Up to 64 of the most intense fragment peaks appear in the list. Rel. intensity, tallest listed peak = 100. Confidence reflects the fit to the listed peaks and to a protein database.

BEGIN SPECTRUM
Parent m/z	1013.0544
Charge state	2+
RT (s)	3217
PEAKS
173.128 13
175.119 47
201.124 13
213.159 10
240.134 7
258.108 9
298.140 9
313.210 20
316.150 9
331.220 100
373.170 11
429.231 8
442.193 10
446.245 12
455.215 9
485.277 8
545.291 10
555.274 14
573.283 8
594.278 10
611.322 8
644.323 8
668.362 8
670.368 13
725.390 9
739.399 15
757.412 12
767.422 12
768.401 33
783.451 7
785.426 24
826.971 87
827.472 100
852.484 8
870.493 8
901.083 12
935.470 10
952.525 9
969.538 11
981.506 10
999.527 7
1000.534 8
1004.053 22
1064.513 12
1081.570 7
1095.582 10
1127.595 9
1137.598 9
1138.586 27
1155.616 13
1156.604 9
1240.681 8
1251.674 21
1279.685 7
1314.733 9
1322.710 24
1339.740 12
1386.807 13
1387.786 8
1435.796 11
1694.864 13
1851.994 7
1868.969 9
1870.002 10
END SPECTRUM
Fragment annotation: 175.12 y1; 331.22 y2; 446.25 y3; 785.43 y6; 969.54 y8; 1155.62 y10; 1339.74 y12; 670.37 y12++; 783.45 y14++; 826.97 y15++; 373.17 b4; 573.28 b6; 757.41 b8; 870.49 b9; 1127.60 b12; 1240.68 b13; 1694.86 b17; 313.21 y2-H2O; 767.42 y6-H2O; 768.40 y6-NH3; 952.53 y8-NH3; 1081.57 y9-NH3; 1137.60 y10-H2O; 1138.59 y10-NH3; 1251.67 y11-NH3; 1322.71 y12-NH3; 1435.80 y13-NH3; 240.13 b3-H2O; 442.19 b5-H2O; 555.27 b6-H2O; 668.36 b7-H2O; 739.40 b8-H2O; 852.48 b9-H2O; 545.29 a6; 1004.05 precursor-H2O++; 173.13 internal SI-CO; 201.12 internal SI; 258.11 internal GEA; 298.14 internal SID-H2O; 316.15 internal SID; 429.23 internal IDSL; 455.22 internal PLED; 827.47 y15++ M+1
ID: GSIDSLLALGEAIPLEDRR 99%
Modifications: none
Precursor mass error: +2.0 ppm
Share of listed intensity explained: 81%
Bonds covered: 12 of 18
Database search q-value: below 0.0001
Neutral mass: 2024.094 Da
Stretches of unproven order: G1-D4, G10-E11, P14-E16

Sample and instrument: The protease here was trypsin. Acquisition was done on Q Exactive.